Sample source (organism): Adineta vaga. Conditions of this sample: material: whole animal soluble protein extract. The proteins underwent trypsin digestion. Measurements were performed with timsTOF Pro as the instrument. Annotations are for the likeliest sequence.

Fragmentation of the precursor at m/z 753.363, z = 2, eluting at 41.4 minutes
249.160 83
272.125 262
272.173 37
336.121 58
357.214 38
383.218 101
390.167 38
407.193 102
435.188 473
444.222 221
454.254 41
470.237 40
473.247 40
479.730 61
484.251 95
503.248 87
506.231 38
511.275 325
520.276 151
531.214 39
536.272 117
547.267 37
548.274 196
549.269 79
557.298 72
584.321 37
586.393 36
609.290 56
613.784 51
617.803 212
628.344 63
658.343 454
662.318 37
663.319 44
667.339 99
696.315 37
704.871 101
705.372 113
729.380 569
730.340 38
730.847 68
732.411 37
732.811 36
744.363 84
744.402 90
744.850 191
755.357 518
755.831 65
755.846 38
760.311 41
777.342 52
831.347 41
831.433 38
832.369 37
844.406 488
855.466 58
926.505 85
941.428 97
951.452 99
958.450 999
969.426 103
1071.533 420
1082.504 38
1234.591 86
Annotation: y3 383.218, y4 454.254, y5 511.275, y6 658.343, y7 729.380, y8 844.406, y9 958.450, y9^2 479.730, y10 1071.533, y10^2 536.272, y11 1234.591, y11^2 617.803, y12^2 667.339, b3 272.125, b4 435.188, b5 548.274, b6 662.318, b7 777.342, y9-NH3 941.428, y11-NH3^2 609.290, b7-NH3 760.311, b8-NH3 831.347, a4 407.193, a5 520.276, precursor-H2O^2 744.363, precursor-NH3^2 744.850
Proposed peptides:
  GDVYINDAFGAAHR	secure, 99%
Mods: none
Bond coverage: 10 of 13
Peptide ends: one end was not made by the enzyme
Residues whose order the peaks leave open: G1-D2, A12-R14